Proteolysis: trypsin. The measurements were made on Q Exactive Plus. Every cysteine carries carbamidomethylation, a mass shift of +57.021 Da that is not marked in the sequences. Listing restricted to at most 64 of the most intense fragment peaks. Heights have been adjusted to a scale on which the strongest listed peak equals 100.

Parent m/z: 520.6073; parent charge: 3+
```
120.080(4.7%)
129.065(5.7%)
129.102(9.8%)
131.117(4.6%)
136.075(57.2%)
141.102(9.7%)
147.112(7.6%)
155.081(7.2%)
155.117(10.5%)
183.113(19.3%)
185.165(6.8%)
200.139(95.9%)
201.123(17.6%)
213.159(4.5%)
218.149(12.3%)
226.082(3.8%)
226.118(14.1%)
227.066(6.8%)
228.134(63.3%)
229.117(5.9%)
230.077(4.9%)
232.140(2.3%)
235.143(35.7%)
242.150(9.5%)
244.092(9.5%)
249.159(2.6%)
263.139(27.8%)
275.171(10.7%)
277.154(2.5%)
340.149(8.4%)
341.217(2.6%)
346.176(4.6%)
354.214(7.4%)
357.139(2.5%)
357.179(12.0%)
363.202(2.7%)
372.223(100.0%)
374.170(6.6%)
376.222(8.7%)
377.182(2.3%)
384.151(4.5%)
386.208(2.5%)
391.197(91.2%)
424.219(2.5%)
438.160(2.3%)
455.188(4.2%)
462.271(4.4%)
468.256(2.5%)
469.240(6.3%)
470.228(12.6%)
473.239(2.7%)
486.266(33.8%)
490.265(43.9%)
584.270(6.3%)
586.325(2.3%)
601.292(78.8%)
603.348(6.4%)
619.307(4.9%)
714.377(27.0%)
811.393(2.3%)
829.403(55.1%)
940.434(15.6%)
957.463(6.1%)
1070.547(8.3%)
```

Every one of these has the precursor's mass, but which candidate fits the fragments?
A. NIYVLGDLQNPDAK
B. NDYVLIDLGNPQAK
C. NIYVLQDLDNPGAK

The answer is C.

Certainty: confident
Peak identities:
y1 +K 147.112
y2 +A 218.149
y3 +G 275.171
y4 +P 372.223
y5 +N 486.266
y6 +D 601.292
y7 +L 714.377
y8 +D 829.403
y9 +Q 957.463
y10 +L 1070.547
b2 +NI 228.134
b3 +Y 391.197
b4 +V 490.265
b5 +L 603.348
y1-H2O 129.102
y2-NH3 201.123
y4-H2O 354.214
y5-NH3 469.240
y6-NH3 584.270
y8-H2O 811.393
y9-NH3 940.434
y9-H2O(2+) 470.228
b3-NH3 374.170
b4-NH3 473.239
b5-NH3 586.325
a2 200.139
a3 363.202
a4 462.271
int(GA) 129.065
int(PG) 155.081
int(VL-CO) 185.165
int(VL) 213.159
int(PGA) 226.118
int(DL) 229.117
int(DN) 230.077
int(YV-CO) 235.143
int(LQ) 242.150
int(QD) 244.092
int(IY-CO) 249.159
int(YV) 263.139
int(IY) 277.154
int(VLQ) 341.217
int(LQD) 357.179
int(IYV) 376.222
int(DNPG) 384.151
Y immonium 136.075